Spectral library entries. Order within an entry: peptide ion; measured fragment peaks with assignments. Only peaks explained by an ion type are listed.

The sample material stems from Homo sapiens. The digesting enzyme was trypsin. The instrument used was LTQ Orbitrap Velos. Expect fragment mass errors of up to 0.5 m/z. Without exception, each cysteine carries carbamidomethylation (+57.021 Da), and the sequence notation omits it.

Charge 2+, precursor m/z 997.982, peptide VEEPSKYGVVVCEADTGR
1) 333.2:22 <y3>
2) 448.2:6 <y4>
3) 519.2:5 <y5>
4) 808.2:38 <y7>
5) 809.2:7 <y7 13C>
6) 819.4:62 <y15++>
7) 833.3:8 <b7>
8) 875.1:100 <y16-H2O++>
9) 883.9:36 <y16++>
10) 907.4:29 <y8>
11) 908.4:8 <y8 13C>
12) 971.4:10 <b9-H2O>
13) 1105.4:8 <y10>
14) 1162.5:59 <y11>
15) 1163.3:19 <y11 13C>
16) 1325.5:45 <y12>
17) 1326.4:19 <y12 13C>
18) 1453.8:12 <y13>
Match probability: 0.99

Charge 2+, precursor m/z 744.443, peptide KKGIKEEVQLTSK
1) 335.3:8 <y3>
2) 427.4:7 <b4>
3) 448.2:4 <y4>
4) 555.3:6 <b5>
5) 558.4:4 <y5-H2O>
6) 576.2:6 <y5>
7) 616.4:18 <y11++>
8) 666.5:5 <b6-H2O>
9) 675.5:9 <y6>
10) 680.5:100 <y12++>
11) 735.6:42 <precursor-H2O++>
12) 804.4:16 <y7>
13) 813.5:6 <b7>
14) 912.6:13 <b8>
15) 933.4:11 <y8>
16) 934.5:7 <y8 13C>
17) 1040.6:8 <b9>
18) 1061.5:30 <y9>
19) 1062.4:9 <y9 13C>
20) 1153.7:15 <b10>
21) 1154.7:9 <b10 13C>
22) 1231.5:35 <y11>
23) 1232.5:9 <y11 13C>
24) 1254.7:11 <b11>
25) 1255.7:4 <b11 13C>
Match probability: 0.99

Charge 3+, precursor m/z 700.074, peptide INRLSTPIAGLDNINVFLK
1) 260.2:25 <y2>
2) 384.0:22 <b3>
3) 407.2:100 <y3>
4) 483.7:47 <b9++>
5) 503.3:29 <b10-H2O++>
6) 538.6:35 <y9++>
7) 569.0:26 <b11++>
8) 602.3:24 <y11++ or y5-H2O>
9) 620.4:88 <y5>
10) 624.6:23 <y17+++>
11) 626.4:97 <b12++>
12) 683.5:41 <b13++>
13) 733.5:25 <y6>
14) 740.0:43 <b14++>
15) 797.0:26 <b15++>
16) 846.5:66 <b16++>
17) 919.9:30 <b17++>
18) 962.6:56 <y8>
19) 966.5:33 <b9>
20) 976.8:100 <b18++>
21) 1132.6:42 <y10>
22) 1203.5:30 <y11>
Match probability: 0.99

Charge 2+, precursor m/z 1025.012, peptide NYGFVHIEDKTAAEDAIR
1) 335.2:6 <b3>
2) 359.3:11 <y3>
3) 474.3:12 <y4>
4) 536.1:6 <y10-H2O++>
5) 564.3:7 <b5-NH3>
6) 690.4:5 <a6>
7) 701.2:11 <b6-NH3>
8) 718.2:11 <b6>
9) 735.1:38 <y13++>
10) 745.3:18 <y7>
11) 746.2:5 <y7 13C>
12) 803.3:7 <a7>
13) 814.2:14 <b7-NH3>
14) 831.3:39 <b7>
15) 832.3:10 <b7 13C>
16) 846.2:27 <y8 or b15++>
17) 857.8:12 <y15++>
18) 877.3:6 <y16-H2O++>
19) 886.4:48 <y16++>
20) 960.3:10 <b8>
21) 961.3:7 <b8 13C>
22) 968.0:15 <y17++>
23) 974.5:100 <y9>
24) 975.5:25 <y9 13C>
25) 1058.4:24 <b9-NH3>
26) 1059.3:9 <b9-NH3 13C>
27) 1075.4:42 <b9>
28) 1076.3:23 <b9 13C>
29) 1089.5:26 <y10>
30) 1090.6:11 <y10 13C>
31) 1200.5:6 <y11-H2O>
32) 1203.4:9 <b10>
33) 1218.4:82 <y11>
34) 1219.5:25 <y11 13C>
35) 1331.6:48 <y12>
36) 1332.7:9 <y12 13C>
37) 1468.5:75 <y13>
38) 1469.6:27 <y13 13C>
39) 1567.7:10 <y14>
40) 1568.7:9 <y14 13C>
41) 1690.7:20 <b15>
42) 1691.6:6 <b15 13C>
Match probability: 0.99

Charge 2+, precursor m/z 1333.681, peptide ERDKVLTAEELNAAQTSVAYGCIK
1) 401.1:42 <b3>
2) 711.2:64 <y6>
3) 825.4:29 <b7-NH3>
4) 897.3:38 <y8>
5) 998.3:32 <y9>
6) 1042.1:73 <b9>
7) 1126.6:34 <y10>
8) 1171.5:49 <b10>
9) 1204.3:86 <b22++>
10) 1251.5:28 <y12-NH3>
11) 1268.6:58 <y12>
12) 1269.5:96 <y23++>
13) 1469.7:34 <b13>
14) 1624.8:39 <y15>
15) 1751.7:25 <b16-H2O>
16) 1925.9:100 <y18>
17) 1927.9:35 <a18>
18) 1955.8:46 <b18>
Match probability: 0.99

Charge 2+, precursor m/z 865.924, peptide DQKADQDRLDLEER
1) 304.0:22 <y2>
2) 443.3:7 <b4>
3) 546.2:51 <y4>
4) 547.4:8 <y4 13C>
5) 558.2:11 <b5>
6) 587.4:15 <y9++>
7) 661.3:4 <y5>
8) 680.4:7 <y11++>
9) 686.1:4 <b6>
10) 756.3:4 <y6-H2O>
11) 774.3:9 <y6>
12) 783.3:5 <b7-H2O>
13) 808.6:100 <y13++>
14) 856.9:20 <precursor-H2O++>
15) 930.5:17 <y7>
16) 931.5:9 <y7 13C>
17) 1052.4:4 <b9-H2O>
18) 1053.5:11 <b9-NH3>
19) 1070.3:11 <b9>
20) 1167.5:7 <b10-H2O>
21) 1168.5:8 <b10-NH3>
22) 1173.4:14 <y9>
23) 1185.3:51 <b10>
24) 1186.5:27 <b10 13C>
25) 1427.4:20 <b12>
26) 1556.6:9 <b13>
Match probability: 0.99